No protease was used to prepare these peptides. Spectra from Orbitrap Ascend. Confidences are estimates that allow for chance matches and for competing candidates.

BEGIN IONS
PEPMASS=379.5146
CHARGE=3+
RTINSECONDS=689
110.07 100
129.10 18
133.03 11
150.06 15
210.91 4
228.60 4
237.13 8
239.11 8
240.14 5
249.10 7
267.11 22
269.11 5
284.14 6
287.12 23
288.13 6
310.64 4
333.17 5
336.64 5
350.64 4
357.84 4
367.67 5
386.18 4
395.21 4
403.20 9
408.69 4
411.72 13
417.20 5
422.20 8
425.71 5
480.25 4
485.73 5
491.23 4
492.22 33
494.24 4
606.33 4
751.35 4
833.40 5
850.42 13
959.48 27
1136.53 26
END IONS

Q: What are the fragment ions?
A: 110.07 (immonium H), 150.06 (y1), 237.13 (int(VH)), 239.11 (a2), 249.10 (b2-H2O), 267.11 (b2), 269.11 (y2-H2O), 287.12 (y2), 310.64 (b5-NH3²⁺), 367.67 (b6-NH3²⁺), 386.18 (y3), 395.21 (b3), 417.20 (b7-NH3²⁺), 425.71 (b7²⁺), 485.73 (b8-NH3²⁺), 491.23 (b4-H2O), 492.22 (b4-NH3), 494.24 (b8²⁺), 751.35 (b6), 833.40 (b7-NH3), 850.42 (b7), 1136.53 (parent)

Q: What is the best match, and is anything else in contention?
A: HEKNQNVHM
Reliability: 99%

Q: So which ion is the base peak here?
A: Assignment for m/z 110.07: immonium H, i.e. the immonium ion of histidine.